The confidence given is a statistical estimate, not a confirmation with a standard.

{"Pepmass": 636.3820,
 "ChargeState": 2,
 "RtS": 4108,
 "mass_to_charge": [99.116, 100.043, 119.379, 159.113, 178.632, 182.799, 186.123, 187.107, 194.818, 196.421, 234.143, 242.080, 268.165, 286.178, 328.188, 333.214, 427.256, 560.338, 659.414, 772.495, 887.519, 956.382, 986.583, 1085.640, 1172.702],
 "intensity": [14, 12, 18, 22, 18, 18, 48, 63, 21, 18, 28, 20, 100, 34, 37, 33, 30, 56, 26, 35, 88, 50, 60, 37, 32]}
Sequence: VSVVDLVVQVSK
Reliability: confident
Not ruled out: none found
Chemical formula: C57H102N14O18; Error: -0.2 ppm; Bonds covered: 9 of 11; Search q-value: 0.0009; Precursor neutral mass: 1270.749 Da
Peak annotations: y2 = 234.143; y3 = 333.214; y5 = 560.338; y6 = 659.414; y7 = 772.495; y8 = 887.519; y9 = 986.583; y10 = 1085.640; y11 = 1172.702; b2 = 187.107; b3 = 286.178; b3-H2O = 268.165; a2 = 159.113; int. VDL = 328.188; int. VVDL = 427.256

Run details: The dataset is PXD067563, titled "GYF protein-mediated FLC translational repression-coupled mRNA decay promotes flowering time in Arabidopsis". Organism of origin: Arabidopsis thaliana. Conditions of this sample: material: seedlings; time: 1 week old; genotype: wild type; treatment: GFP-Trap pull-down; extract: GFP-Trap immunoprecipitate, on-bead digest. Protease: trypsin. MS2 spectra: HCD, acquired on Orbitrap Eclipse.